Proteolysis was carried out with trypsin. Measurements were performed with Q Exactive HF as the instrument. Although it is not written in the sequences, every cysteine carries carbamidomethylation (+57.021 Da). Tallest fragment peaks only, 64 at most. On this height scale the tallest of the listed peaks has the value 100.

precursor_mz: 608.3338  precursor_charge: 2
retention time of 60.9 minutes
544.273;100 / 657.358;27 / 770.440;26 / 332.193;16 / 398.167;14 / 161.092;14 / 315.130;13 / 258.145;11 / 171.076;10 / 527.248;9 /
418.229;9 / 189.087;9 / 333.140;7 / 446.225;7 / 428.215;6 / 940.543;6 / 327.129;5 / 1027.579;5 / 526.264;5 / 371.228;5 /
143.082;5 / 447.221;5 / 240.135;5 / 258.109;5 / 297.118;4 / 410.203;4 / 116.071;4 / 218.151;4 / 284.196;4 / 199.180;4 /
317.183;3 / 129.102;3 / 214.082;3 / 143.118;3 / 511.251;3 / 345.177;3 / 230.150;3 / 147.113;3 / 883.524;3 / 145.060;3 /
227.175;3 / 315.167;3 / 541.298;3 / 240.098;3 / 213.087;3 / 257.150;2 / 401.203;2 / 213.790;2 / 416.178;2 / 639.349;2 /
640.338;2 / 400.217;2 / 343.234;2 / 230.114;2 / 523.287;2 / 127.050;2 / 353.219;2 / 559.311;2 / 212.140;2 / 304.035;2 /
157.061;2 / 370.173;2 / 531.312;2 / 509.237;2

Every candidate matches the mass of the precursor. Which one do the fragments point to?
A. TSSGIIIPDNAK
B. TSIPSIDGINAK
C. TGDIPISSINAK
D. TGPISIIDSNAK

Answer: A
Match counts for b and y ions: 14 for A, 5 for B, 3 for C and 3 for D.

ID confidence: 0.99
Explained peaks:
internal-SG-18 127.050
y1-18 129.102
internal-SG 145.060
y1 147.113
a2 161.092
b2-18 171.076
b2 189.087
internal-II-28 199.180
internal-PD 213.087
y2 218.151
internal-II 227.175
internal-SGI-18 240.135
b3-18 258.109
internal-SGI 258.145
internal-GII 284.196
b4-18 315.130
y3-17 315.167
internal-PDN 327.129
y3 332.193
b4 333.140
internal-SSGI 345.177
internal-SGII 371.228
internal-PDNA 398.167
a5 418.229
b5-18 428.215
b5 446.225
y4 447.221
y5-18 526.264
y5-17 527.248
a6 531.312
b6-18 541.298
y5 544.273
b6 559.311
y6-18 639.349
y6 657.358
y7 770.440
y8 883.524
y9 940.543
y10 1027.579